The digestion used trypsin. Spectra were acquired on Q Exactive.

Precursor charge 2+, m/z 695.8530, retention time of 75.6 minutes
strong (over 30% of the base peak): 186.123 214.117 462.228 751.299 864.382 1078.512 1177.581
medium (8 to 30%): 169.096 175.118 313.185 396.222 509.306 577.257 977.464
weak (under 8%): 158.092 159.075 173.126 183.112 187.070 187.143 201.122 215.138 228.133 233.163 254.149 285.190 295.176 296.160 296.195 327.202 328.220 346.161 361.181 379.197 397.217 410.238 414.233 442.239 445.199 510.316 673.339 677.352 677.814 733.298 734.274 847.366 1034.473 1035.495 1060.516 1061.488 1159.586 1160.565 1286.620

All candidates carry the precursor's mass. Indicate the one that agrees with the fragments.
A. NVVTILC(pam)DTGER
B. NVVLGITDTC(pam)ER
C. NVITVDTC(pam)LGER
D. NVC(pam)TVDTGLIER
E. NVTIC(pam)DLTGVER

A

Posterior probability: 90%
Fragment ions: 158.092 = y1-NH3; 159.075 = TG internal; 173.126 = VT-CO internal; 175.118 = y1; 183.112 = VT-H2O internal; 186.123 = a2; 187.070 = GE internal; 187.143 = TI-CO internal; 201.122 = VT internal; 214.117 = b2; 215.138 = TI internal; 285.190 = a3; 295.176 = b3-H2O; 296.160 = b3-NH3; 313.185 = b3; 328.220 = TIL internal; 361.181 = y3; 396.222 = b4-H2O; 414.233 = b4; 445.199 = y4-NH3; 462.228 = y4; 509.306 = b5-H2O; 577.257 = y5; 734.274 = y6-NH3; 751.299 = y6; 864.382 = y7; 977.464 = y8; 1061.488 = y9-NH3; 1078.512 = y9; 1160.565 = y10-NH3; 1177.581 = y10